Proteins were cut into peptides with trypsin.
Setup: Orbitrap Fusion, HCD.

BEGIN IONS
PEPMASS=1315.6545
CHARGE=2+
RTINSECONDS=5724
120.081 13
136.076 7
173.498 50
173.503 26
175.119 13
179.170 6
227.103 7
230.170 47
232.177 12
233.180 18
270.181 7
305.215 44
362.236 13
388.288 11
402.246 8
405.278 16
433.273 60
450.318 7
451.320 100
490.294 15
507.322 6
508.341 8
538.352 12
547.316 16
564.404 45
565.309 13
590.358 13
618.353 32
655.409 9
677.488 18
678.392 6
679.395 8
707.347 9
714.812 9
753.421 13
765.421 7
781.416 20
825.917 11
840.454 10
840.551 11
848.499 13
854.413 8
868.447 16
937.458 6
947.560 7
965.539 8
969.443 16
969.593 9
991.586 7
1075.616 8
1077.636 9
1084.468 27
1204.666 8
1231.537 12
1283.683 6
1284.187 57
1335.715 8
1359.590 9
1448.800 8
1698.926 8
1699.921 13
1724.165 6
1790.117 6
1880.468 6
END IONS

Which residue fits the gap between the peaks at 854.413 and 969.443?
The gap comes to 115.030. The residue that fits is aspartate (D), residue mass 115.027.

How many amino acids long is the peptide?
It has 16 residues.

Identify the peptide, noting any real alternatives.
{"[TMTpro]-QNC[Carbamidomethyl]FDDFQC[Carbamidomethyl]AAEYLIK[TMTpro]": "probable, 90%"}

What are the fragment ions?
y1 (451.320) | y2 (564.404) | y3 (677.488) | y4 (840.551) | y5 (969.593) | b1 (433.273) | b2 (547.316) | b3 (707.347) | b4 (854.413) | b5 (969.443) | b6 (1084.468) | b7 (1231.537) | b8 (1359.590) | a1 (405.278) | imm(F) (120.081) | imm(Y) (136.076) | tag ion (305.215)
Further peaks fit a co-eluting peptide: [TMTpro]-QGQYSPM[Oxidation]AIEEQVAVIYAGVR, charge 2, m/z 1315.19; its peaks: y1 (175.119) | y4 (402.246) | b2 (490.294) | y5 (565.309) | b3 (618.353) | y6 (678.392) | b4 (781.416) | y8 (848.499) | b5 (868.447) | y11 (1204.666)